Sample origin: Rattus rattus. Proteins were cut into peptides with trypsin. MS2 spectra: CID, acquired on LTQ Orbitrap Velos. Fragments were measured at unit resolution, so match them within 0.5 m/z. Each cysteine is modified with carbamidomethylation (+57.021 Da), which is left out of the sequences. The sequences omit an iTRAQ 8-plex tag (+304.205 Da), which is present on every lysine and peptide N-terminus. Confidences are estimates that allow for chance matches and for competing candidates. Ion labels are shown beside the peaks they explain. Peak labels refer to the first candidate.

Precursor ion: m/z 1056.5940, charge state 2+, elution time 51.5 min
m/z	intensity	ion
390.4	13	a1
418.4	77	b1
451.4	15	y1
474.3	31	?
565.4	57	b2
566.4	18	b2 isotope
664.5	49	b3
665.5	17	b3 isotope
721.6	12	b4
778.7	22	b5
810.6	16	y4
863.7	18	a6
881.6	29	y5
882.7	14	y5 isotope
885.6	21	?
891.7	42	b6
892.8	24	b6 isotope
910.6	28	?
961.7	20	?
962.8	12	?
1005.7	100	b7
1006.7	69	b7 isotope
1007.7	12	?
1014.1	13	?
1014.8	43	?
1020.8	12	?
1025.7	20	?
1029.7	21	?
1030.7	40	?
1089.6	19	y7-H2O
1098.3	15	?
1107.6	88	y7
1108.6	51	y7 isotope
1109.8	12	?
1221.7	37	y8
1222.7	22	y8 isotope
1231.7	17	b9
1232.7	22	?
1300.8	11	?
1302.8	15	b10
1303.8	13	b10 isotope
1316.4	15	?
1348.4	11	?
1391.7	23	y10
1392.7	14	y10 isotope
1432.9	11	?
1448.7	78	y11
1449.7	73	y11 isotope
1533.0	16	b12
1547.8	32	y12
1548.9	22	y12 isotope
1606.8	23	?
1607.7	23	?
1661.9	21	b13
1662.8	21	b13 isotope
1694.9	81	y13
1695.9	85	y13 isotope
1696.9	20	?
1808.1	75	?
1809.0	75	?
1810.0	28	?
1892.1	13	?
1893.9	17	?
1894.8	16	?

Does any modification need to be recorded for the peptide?
No, there is none to report.

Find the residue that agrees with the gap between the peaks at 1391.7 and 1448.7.
The separation is 57.0, consistent with glycine (G) at residue mass 57.0.

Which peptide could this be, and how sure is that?
1. IFVGGLNPEATEEK - 99%

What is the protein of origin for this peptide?
Heterogeneous nuclear ribonucleoprotein A/B (Hnrnpab, A6HE59, Rattus norvegicus), residues 161 to 174; number of other genes with the same peptide: 1.